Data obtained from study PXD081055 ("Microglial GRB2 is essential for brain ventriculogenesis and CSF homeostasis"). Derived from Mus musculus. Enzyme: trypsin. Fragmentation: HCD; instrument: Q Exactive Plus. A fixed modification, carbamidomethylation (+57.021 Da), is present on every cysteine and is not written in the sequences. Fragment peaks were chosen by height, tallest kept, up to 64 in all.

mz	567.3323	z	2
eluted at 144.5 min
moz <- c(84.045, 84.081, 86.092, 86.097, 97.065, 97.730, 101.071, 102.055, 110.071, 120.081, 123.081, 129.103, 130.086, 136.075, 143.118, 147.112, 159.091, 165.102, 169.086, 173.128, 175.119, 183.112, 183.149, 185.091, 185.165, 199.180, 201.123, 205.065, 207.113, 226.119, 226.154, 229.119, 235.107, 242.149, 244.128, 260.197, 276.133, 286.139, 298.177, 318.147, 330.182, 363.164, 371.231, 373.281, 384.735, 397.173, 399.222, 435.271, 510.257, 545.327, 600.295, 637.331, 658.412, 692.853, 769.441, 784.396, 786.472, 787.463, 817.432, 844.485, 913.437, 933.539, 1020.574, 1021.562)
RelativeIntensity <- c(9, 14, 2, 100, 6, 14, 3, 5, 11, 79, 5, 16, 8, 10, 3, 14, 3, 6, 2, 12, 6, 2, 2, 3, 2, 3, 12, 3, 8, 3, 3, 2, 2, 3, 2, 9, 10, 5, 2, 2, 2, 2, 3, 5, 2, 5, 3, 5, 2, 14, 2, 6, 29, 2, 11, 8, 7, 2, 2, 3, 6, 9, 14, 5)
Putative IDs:
1) LSFQLGDLLK | 99%
PTMs: none | Elemental formula: C53H88N12O15 | Error: +0.7 ppm | Intensity explained: 73% | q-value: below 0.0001 | Protein match: Receptor-type tyrosine-protein phosphatase N2 (Ptprn2, P80560) | Position in protein: 381-390 | Neutral mass: 1132.650 Da | Residues the ladder does not order: G6-D7
Ions assigned: 147.112 y1 | 260.197 y2 | 373.281 y3 | 545.327 y5 | 658.412 y6 | 786.472 y7 | 933.539 y8 | 1020.574 y9 | 201.123 b2 | 129.103 y1-H2O | 130.086 y1-NH3 | 769.441 y7-NH3 | 384.735 y7-H2O²⁺ | 183.112 b2-H2O | 330.182 b3-H2O | 173.128 a2 | 207.113 internal SF-CO | 229.119 internal DL | 235.107 internal SF | 242.149 internal QL | 276.133 internal FQ | 286.139 internal LGD | 363.164 internal SFQ | 399.222 internal LGDL | 84.045 Imm-Q-NH3 | 84.081 Imm-K-NH3 | 86.097 Imm-L/I | 101.071 Imm-Q | 120.081 Imm-F
Probable second peptide in the scan: M[Oxidation]GIGGLDKEFSDIFR (3+, m/z 567.62): 175.119 y1 | 205.065 b2 | 318.147 b3 | 435.271 y3 | 637.331 y5 | 784.396 y6 | 913.437 y7